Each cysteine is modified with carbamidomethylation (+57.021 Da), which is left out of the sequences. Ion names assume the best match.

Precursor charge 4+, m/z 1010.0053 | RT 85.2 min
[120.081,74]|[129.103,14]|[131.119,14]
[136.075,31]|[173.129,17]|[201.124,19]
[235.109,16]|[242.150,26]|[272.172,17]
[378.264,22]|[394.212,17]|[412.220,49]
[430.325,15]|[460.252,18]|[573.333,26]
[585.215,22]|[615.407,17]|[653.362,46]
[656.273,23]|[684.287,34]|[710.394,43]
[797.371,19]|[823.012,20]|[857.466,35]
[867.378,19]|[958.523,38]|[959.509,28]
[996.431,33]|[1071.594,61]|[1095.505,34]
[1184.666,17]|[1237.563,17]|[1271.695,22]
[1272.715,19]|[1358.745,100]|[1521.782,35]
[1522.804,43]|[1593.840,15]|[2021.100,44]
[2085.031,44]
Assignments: 272.172 y2; 460.252 y4; 573.333 y5; 710.394 y6; 857.466 y7; 958.523 y8; 1071.594 y9; 1184.666 y10; 1271.695 y11; 1358.745 y12; 242.150 b2; 653.362 b7; 173.129 int. IS-CO; 201.124 int. IS; 235.109 int. SF; 412.220 int. PGSVA; 120.081 immonium F; 136.075 immonium Y
Peptide matches: {"LQPGSVAPGNGEEVISFATVTDSTSAYSSLLTFHLSTPR": "90%"}
Mods: none
Formula: C178H278N46O61
Calculated mass: 4036.0066 Da
Bonds covered: 12 of 38
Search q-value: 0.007
Protein match: Inhibin beta E chain (INHBE, P58166)
Taxon: Homo sapiens
Neutral mass: 4035.992 Da
Residues the ladder does not order: L1-Q2, P3-A7, P8-Y27, S36-T37, P38-R39

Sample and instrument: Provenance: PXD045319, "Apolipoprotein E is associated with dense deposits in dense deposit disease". Species sampled: Homo sapiens. The sample: material: laser-microdissected glomeruli (FFPE kidney biopsy). Digested with trypsin.